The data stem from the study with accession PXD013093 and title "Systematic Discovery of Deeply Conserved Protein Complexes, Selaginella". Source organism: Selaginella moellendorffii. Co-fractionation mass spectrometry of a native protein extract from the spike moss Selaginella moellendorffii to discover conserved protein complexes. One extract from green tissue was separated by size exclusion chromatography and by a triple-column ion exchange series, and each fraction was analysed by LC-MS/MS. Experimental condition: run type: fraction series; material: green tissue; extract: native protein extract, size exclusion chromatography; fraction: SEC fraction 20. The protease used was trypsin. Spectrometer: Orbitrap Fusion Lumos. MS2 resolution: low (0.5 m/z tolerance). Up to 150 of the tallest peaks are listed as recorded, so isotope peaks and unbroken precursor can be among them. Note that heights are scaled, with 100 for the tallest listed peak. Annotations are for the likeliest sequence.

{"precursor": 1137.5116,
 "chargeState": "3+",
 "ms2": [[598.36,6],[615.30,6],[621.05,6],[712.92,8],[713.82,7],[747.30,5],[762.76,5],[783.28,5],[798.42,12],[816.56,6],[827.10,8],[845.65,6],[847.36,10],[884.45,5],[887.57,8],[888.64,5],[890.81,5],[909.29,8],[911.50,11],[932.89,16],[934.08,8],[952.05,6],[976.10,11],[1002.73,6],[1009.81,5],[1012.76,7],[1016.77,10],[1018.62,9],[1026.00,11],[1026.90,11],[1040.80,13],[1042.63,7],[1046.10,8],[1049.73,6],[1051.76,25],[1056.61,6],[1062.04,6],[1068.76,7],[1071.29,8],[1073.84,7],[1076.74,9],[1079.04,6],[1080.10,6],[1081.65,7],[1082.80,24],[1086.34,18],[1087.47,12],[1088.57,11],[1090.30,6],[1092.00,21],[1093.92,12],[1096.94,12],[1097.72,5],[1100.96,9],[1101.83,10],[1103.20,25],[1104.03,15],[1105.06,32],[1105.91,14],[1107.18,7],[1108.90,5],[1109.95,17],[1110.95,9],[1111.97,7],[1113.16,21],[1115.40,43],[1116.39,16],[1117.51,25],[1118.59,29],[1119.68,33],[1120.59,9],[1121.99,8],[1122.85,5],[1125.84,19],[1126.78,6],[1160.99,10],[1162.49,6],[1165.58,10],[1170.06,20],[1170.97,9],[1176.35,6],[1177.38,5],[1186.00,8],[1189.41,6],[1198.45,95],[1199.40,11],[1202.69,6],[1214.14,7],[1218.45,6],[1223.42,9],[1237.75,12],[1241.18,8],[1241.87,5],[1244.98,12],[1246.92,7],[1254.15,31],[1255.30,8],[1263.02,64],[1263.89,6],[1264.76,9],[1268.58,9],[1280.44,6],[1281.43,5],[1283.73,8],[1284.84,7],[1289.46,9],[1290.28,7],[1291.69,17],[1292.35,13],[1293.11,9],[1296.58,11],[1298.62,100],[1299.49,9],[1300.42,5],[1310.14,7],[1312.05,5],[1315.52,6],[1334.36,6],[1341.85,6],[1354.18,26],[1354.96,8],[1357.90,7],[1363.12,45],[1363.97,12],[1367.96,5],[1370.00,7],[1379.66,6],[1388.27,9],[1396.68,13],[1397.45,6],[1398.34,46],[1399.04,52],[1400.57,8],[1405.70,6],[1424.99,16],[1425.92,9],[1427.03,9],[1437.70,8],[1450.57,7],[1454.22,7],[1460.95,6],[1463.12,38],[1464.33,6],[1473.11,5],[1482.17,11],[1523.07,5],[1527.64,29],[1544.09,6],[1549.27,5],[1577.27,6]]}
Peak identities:
911.50 → y17(2+)
976.10 → y18(2+)
1040.80 → y19(2+)
1105.06 → y20(2+)
1170.06 → y21(2+)
1198.45 → y22(2+)
1263.02 → y23(2+)
1363.12 → y25(2+)
1398.34 → y26(2+)
1463.12 → y27(2+)
1092.00 → b19(2+)
1237.75 → b22-H2O(2+)
Peptide call: EEVEEAEAEGEEEEELTLHHTASTGDIEGLK 0.99
Modified residues: none
Chemical formula: C141H220N36O62
Theoretical neutral mass: 3409.5169 Da
Precursor error: -1.1 ppm
Share of listed intensity explained: 22%
Bonds covered: 11 of 30
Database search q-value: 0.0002
Protein match: STI1/HOP DP domain-containing protein (SELMODRAFT_180340, D8SJW0)
Location: 184-214
Neutral mass: 3409.513 Da
Order taken from the database: E1-E4, E7-A8, E15-H19, H20-K31